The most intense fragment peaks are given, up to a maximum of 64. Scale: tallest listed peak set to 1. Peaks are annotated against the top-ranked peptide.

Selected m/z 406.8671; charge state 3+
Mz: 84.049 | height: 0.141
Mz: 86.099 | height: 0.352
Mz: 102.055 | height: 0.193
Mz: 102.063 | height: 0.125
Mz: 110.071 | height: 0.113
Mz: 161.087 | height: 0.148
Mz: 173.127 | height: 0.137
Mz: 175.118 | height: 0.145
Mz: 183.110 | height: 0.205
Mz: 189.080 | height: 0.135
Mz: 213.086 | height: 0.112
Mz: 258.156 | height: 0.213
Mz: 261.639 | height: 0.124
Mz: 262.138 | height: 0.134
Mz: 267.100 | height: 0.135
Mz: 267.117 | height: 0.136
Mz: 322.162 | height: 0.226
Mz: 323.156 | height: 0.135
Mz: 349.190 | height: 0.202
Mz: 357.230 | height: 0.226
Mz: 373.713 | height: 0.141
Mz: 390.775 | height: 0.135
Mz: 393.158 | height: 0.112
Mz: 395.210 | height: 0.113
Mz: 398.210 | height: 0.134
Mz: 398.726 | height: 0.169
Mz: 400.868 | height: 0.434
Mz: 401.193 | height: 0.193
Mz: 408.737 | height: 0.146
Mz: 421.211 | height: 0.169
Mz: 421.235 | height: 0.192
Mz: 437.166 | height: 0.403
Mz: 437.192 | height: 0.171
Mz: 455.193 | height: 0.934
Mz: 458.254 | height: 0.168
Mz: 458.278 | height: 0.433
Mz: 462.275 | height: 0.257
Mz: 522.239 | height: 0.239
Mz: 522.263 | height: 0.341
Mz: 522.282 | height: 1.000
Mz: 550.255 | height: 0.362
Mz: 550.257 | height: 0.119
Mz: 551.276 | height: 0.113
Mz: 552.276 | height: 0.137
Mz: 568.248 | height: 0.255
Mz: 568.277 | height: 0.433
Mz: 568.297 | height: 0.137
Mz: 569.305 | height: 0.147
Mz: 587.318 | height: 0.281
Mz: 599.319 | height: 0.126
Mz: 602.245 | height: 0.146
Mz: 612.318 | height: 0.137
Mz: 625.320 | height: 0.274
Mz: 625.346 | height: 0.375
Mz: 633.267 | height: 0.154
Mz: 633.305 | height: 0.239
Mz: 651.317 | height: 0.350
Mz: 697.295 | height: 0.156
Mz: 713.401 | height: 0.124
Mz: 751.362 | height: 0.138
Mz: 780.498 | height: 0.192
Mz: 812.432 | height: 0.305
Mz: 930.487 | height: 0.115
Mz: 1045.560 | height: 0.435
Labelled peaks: y1 at 175.12; y2 at 322.16; y3 at 421.21; y4 at 522.26; y4++ at 261.64; y5 at 651.32; b2 at 267.12; b4 at 455.19; b5 at 568.28; b6 at 697.30; y2-CH4SO at 258.16; y3-CH4SO at 357.23; y4-CH4SO at 458.28; y5-CH4SO at 587.32; y5-H2O at 633.31; b4-H2O at 437.17; b5-H2O at 550.26; p-H2O+++ at 400.87; p-NH3+++ at 401.19; Imm-L/I at 86.10; Imm-E at 102.06; Imm-H at 110.07
Candidates:
* HETSLETVM(+15.99)R (confidence 0.99)
PTMs: oxidation on M9
Error: +6.9 ppm
Bonds covered: 7 of 9
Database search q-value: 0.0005
Precursor neutral mass: 1217.579 Da
Residues whose order the peaks leave open: H1-E2, T3-S4

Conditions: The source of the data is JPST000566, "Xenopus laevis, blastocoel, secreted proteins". The sample originates from Xenopus laevis. The protease here was trypsin.